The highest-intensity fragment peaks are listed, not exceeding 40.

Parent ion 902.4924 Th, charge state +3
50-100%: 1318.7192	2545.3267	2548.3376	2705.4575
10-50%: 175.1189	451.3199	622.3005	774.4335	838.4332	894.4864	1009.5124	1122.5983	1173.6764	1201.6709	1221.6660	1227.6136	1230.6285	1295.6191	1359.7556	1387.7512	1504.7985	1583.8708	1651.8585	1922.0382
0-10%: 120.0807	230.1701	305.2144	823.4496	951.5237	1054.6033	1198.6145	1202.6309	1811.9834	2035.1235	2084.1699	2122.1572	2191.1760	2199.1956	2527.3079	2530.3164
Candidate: [TMTpro]-SDDK[TMTpro]FWPVLDATFVMVAR
Confidence in the match: near certain, 99%
Chemical formula: C113[13C]14H195N25[15N]4O33S
Mass error: +0.4 ppm
Bond coverage: 11 of 17
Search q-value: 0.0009
From protein: Acyl-CoA thioesterase 9 (Acot9, F7ETS0)
Protein positions: 195-212
Measured neutral mass: 2704.455 Da
Order taken from the database: S1-D2, T12-A17
Peak annotations:
1318.7192 y12
2705.4575 precursor
1387.7512 b6
894.4864 y8
1359.7556 a6
1201.6709 b5
1122.5983 y10
1504.7985 y13
1009.5124 y9
1173.6764 a5
622.3005 b3
1651.8585 y14
1583.8708 b8
175.1189 y1
1221.6660 y11
2084.1699 y15
120.0807 Imm-F
1054.6033 b4
1811.9834 b10
2199.1956 y16
305.2144 intact tag
823.4496 y7

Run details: Organism(s): Rattus norvegicus. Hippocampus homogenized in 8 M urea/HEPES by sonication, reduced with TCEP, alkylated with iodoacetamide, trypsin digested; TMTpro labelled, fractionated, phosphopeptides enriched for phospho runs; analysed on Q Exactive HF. Recorded for this sample: material: hippocampus; time: aged (70 weeks old at start); tmt mix: ethanol gavage and water gavage rats; fraction: 14. Cleaved with trypsin. Measured on Q Exactive HF.